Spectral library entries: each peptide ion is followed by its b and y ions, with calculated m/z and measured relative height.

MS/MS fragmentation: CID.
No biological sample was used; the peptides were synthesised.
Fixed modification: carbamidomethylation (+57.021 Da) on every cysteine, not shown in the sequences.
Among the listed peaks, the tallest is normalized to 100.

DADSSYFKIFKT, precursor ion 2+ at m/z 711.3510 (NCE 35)
248.160 / 16.00 (y2)
302.098 / 14.00 (b3)
389.130 / 16.00 (b4)
395.229 / 20.00 (y3)
457.698 / 9.00 (b8 2+)
473.773 / 2.00 (y7 2+)
476.162 / 8.00 (b5)
508.313 / 17.00 (y4)
514.240 / 1.00 (b9 2+)
517.289 / 20.00 (y8 2+)
560.805 / 64.99 (y9 2+)
587.774 / 2.00 (b10 2+)
618.319 / 41.99 (y10 2+)
636.408 / 29.00 (y5)
639.226 / 12.00 (b6)
651.822 / 11.00 (b11 2+)
653.838 / 49.00 (y11 2+)
783.476 / 36.01 (y6)
786.294 / 28.00 (b7)
914.389 / 27.00 (b8)
946.540 / 25.00 (y7)
1027.473 / 74.02 (b9)
1033.572 / 23.00 (y8)
1120.604 / 13.00 (y9)
1174.542 / 100.00 (b10)
1235.631 / 6.00 (y10)
1302.636 / 3.00 (b11)

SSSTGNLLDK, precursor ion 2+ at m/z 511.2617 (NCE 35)
147.113 / 6.67 (y1)
175.071 / 24.44 (b2)
262.140 / 28.88 (y2)
363.151 / 8.89 (b4)
375.224 / 17.77 (y3)
380.714 / 2.22 (y7 2+)
420.173 / 8.89 (b5)
424.230 / 51.12 (y8 2+)
467.746 / 17.77 (y9 2+)
488.308 / 20.00 (y4)
534.215 / 2.22 (b6)
602.351 / 13.33 (y5)
647.299 / 6.67 (b7)
659.372 / 68.90 (y6)
760.420 / 46.66 (y7)
847.452 / 100.00 (y8)
875.411 / 13.33 (b9)

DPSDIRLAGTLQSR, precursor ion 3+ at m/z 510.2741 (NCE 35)
175.119 / 1.00 (y1)
195.608 / 7.00 (y3 2+)
213.087 / 16.00 (b2)
252.150 / 3.00 (y4 2+)
262.151 / 4.00 (y2)
300.119 / 6.00 (b3)
302.674 / 2.00 (y5 2+)
331.185 / 2.00 (y6 2+)
342.669 / 5.00 (b6 2+)
390.210 / 18.99 (y3)
399.211 / 9.00 (b7 2+)
415.146 / 11.00 (b4)
423.246 / 1.00 (y8 2+)
434.730 / 42.99 (b8 2+)
463.241 / 8.00 (b9 2+)
501.296 / 29.00 (y9 2+)
503.294 / 14.00 (y4)
528.230 / 3.00 (b5)
557.838 / 37.01 (y10 2+)
570.306 / 7.00 (b11 2+)
604.341 / 7.00 (y5)
615.352 / 39.99 (y11 2+)
634.336 / 4.00 (b12 2+)
658.868 / 100.00 (y12 2+)
661.363 / 34.01 (y6)
677.852 / 2.00 (b13 2+)
684.331 / 3.00 (b6)
707.394 / 4.00 (y13 2+)
732.400 / 3.00 (y7)
797.415 / 3.00 (b7)
845.484 / 2.00 (y8)
868.452 / 2.00 (b8)
925.474 / 2.00 (b9)

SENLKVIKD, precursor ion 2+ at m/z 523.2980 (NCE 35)
217.082 / 23.66 (b2)
262.140 / 29.03 (y2)
301.697 / 2.15 (y5 2+)
331.125 / 22.58 (b3)
336.190 / 2.15 (b6 2+)
358.239 / 2.15 (y6 2+)
375.224 / 10.75 (y3)
415.261 / 44.09 (y7 2+)
444.209 / 29.03 (b4)
456.779 / 4.30 (b8 2+)
474.292 / 20.43 (y4)
479.782 / 13.98 (y8 2+)
572.304 / 3.23 (b5)
602.387 / 26.88 (y5)
671.372 / 24.73 (b6)
715.471 / 13.98 (y6)
784.456 / 100.00 (b7)
829.514 / 36.55 (y7)
912.551 / 2.15 (b8)